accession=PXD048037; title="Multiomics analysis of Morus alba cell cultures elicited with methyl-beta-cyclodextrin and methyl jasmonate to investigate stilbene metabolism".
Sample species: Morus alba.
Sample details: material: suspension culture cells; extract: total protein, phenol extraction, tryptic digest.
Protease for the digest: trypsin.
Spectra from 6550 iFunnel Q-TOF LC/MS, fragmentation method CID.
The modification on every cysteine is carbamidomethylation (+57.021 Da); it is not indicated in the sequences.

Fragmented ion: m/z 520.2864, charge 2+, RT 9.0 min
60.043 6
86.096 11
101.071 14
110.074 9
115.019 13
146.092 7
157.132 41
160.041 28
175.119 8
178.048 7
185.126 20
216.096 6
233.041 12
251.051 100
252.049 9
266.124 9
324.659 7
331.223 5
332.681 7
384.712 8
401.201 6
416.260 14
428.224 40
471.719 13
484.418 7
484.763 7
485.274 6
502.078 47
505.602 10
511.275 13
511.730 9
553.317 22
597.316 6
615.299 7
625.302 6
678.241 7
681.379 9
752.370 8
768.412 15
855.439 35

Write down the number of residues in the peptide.
The peptide has 9 residues.

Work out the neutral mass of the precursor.
The m/z less the proton mass (1.00728), all multiplied by 2, is 1038.558 Da.

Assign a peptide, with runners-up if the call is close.
ALSSQHQIR - 99%

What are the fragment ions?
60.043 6 Imm-S
86.096 11 Imm-L/I
101.071 14 Imm-Q
110.074 9 Imm-H
115.019 13 none
146.092 7 none
157.132 41 a2
160.041 28 none
175.119 8 y1
178.048 7 none
185.126 20 b2
216.096 6 int(SQ)
233.041 12 none
251.051 100 none
252.049 9 none
266.124 9 int(QH)
324.659 7 none
331.223 5 none
332.681 7 y5-NH3²⁺
384.712 8 y6²⁺
401.201 6 none
416.260 14 y3
428.224 40 y7²⁺
471.719 13 none
484.418 7 none
484.763 7 y8²⁺
485.274 6 none
502.078 47 none
505.602 10 none
511.275 13 prec-H2O²⁺
511.730 9 none
553.317 22 y4
597.316 6 none
615.299 7 none
625.302 6 none
678.241 7 none
681.379 9 y5
752.370 8 b7
768.412 15 y6
855.439 35 y7